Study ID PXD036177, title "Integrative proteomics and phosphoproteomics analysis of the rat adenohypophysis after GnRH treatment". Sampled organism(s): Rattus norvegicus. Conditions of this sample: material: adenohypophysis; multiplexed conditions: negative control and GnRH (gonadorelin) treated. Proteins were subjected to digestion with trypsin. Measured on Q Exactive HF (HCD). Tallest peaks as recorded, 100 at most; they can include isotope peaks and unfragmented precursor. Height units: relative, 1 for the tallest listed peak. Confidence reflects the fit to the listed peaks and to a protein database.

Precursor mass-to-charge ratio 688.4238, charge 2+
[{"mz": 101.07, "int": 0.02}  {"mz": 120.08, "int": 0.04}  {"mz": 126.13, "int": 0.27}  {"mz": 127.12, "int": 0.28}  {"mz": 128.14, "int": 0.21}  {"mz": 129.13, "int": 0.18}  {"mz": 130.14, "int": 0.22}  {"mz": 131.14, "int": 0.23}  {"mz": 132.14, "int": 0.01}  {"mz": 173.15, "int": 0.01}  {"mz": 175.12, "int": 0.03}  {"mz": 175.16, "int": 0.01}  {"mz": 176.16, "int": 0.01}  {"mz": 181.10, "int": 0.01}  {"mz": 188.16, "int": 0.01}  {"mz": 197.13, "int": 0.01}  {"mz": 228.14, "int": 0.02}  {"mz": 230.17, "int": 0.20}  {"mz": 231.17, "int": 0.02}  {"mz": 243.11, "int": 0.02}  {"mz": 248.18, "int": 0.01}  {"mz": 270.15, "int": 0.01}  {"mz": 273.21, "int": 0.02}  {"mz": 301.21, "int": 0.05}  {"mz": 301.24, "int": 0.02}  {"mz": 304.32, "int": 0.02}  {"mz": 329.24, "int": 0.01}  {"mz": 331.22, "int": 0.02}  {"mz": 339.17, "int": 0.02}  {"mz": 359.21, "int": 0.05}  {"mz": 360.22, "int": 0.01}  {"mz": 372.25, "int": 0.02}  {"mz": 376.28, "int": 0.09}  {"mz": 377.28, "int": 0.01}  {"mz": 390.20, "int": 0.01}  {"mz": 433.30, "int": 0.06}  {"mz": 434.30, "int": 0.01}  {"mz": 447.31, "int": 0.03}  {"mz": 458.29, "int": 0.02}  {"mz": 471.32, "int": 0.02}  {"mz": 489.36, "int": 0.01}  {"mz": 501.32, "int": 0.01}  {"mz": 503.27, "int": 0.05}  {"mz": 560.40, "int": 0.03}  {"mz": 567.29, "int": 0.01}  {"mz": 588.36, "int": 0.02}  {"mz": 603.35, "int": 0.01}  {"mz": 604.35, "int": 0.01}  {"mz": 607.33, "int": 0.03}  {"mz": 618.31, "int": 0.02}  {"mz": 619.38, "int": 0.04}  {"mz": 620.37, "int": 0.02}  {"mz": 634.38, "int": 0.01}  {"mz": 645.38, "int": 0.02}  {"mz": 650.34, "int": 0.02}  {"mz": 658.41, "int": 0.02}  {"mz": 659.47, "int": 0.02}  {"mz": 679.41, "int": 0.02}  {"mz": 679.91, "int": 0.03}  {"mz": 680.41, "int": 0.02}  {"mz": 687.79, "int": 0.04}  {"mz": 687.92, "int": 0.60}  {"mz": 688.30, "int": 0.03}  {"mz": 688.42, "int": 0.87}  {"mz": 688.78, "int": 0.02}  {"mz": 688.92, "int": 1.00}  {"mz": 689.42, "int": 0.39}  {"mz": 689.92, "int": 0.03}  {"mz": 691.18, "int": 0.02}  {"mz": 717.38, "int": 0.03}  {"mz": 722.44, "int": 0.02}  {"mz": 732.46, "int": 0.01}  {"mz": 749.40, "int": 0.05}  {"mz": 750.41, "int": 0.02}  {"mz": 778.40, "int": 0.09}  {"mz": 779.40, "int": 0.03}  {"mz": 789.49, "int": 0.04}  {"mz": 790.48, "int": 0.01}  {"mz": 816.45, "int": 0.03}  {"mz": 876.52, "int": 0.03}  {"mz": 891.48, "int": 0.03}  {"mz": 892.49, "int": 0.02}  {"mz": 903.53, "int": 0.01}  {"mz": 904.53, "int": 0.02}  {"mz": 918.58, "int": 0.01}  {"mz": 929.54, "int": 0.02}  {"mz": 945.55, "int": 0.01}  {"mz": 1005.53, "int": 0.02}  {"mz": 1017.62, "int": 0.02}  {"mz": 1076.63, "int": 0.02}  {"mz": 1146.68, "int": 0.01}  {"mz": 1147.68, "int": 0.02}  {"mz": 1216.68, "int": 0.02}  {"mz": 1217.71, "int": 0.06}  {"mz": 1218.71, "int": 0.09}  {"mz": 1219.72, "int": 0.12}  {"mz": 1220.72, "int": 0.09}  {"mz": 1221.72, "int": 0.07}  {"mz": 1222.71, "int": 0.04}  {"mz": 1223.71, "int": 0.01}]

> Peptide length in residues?
The peptide is 8 residues long.

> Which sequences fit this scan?
(+229.16)-EVC(+57.02)VVLAK(+229.16) - high, 99%

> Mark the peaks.
376.28 -> y1, 447.31 -> y2, 560.40 -> y3, 659.47 -> y4, 918.58 -> y6, 1017.62 -> y7, 359.21 -> b1, 458.29 -> b2, 618.31 -> b3, 717.38 -> b4, 816.45 -> b5, 929.54 -> b6, 331.22 -> a1, 679.41 -> p-H2O++, 679.91 -> p-NH3++, 688.42 -> p++, 230.17 -> cleaved tag, 126.13 -> reporter, 127.12 -> reporter, 128.14 -> reporter, 129.13 -> reporter, 130.14 -> reporter, 131.14 -> reporter, 132.14 -> reporter M+1, 231.17 -> cleaved tag M+1, 360.22 -> b1 M+1, 377.28 -> y1 M+1, 680.41 -> p-NH3++ M+1, 688.92 -> p++ M+1, 689.42 -> p++ M+2
Further peaks fit a co-eluting peptide: (+229.16)-ATVSGLWGK(+229.16), charge 2, m/z 688.92; its peaks: 433.30 -> y2, 501.32 -> b3, 588.36 -> b4, 619.38 -> y3, 645.38 -> b5, 732.46 -> y4, 876.52 -> y6, 1076.63 -> y8